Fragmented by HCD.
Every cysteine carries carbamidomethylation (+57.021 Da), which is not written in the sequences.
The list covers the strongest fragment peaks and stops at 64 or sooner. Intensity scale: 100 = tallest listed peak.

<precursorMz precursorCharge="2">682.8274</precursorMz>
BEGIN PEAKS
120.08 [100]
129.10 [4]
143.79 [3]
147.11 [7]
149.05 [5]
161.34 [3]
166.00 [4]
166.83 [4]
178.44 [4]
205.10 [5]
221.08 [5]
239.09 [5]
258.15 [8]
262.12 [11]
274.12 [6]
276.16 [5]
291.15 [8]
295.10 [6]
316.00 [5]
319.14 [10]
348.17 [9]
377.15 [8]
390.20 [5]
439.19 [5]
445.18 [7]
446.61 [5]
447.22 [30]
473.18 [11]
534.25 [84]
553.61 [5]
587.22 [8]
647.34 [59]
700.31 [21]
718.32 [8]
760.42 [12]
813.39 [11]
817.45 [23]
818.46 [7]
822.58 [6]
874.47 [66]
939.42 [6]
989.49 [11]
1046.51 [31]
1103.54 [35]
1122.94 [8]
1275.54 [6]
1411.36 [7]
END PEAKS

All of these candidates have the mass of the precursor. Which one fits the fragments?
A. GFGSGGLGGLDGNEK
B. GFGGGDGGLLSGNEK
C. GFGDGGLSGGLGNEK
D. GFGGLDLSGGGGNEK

Result: B, GFGGGDGGLLSGNEK. b and y ions matched in the spectrum: 7 for A, 16 for B, 9 for C and 9 for D.

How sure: firm
Peak annotations:
* 120.08 = immonium F
* 129.10 = y1-H2O
* 147.11 = y1
* 205.10 = b2
* 258.15 = y2-H2O
* 262.12 = b3
* 276.16 = y2
* 291.15 = a4
* 319.14 = b4
* 390.20 = y3
* 447.22 = y4
* 473.18 = b6-H2O
* 534.25 = y5
* 587.22 = b8-H2O
* 647.34 = y6
* 700.31 = b9-H2O
* 718.32 = b9
* 760.42 = y7
* 813.39 = b10-H2O
* 817.45 = y8
* 874.47 = y9
* 989.49 = y10
* 1046.51 = y11
* 1103.54 = y12